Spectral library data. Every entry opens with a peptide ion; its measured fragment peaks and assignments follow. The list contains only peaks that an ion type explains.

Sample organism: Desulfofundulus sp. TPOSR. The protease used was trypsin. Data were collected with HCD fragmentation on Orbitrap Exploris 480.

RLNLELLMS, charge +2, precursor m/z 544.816
* mz:102.055; rel_int:3; ann:immonium E
* mz:104.053; rel_int:57; ann:immonium M
* mz:106.051; rel_int:6; ann:y1
* mz:219.081; rel_int:10; ann:y2-H2O
* mz:237.092; rel_int:30; ann:y2
* mz:313.688; rel_int:6; ann:b5++
* mz:332.167; rel_int:3; ann:y3-H2O
* mz:370.231; rel_int:3; ann:b6++
* mz:497.323; rel_int:6; ann:b4
* mz:598.372; rel_int:3; ann:a5
* mz:626.364; rel_int:49; ann:b5
* mz:711.456; rel_int:11; ann:a6
* mz:722.420; rel_int:2; ann:b6-NH3
* mz:739.450; rel_int:100; ann:b6
* mz:824.540; rel_int:46; ann:a7
* mz:852.535; rel_int:94; ann:b7
* mz:955.581; rel_int:4; ann:a8
* mz:983.575; rel_int:5; ann:b8
Conf.: confident, 99%

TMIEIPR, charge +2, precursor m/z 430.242
* mz:104.054; rel_int:3; ann:immonium M
* mz:175.120; rel_int:7; ann:y1
* mz:205.102; rel_int:54; ann:a2
* mz:215.141; rel_int:7; ann:internal-IE-CO
* mz:217.137; rel_int:5; ann:internal-MI-CO
* mz:233.097; rel_int:19; ann:b2
* mz:243.135; rel_int:5; ann:internal-IE
* mz:245.132; rel_int:2; ann:internal-MI
* mz:255.146; rel_int:11; ann:y2-NH3
* mz:272.173; rel_int:10; ann:y2
* mz:385.258; rel_int:19; ann:y3
* mz:496.290; rel_int:4; ann:y4-H2O
* mz:514.301; rel_int:49; ann:y4
* mz:627.386; rel_int:100; ann:y5
* mz:758.431; rel_int:8; ann:y6
Conf.: confident, 99%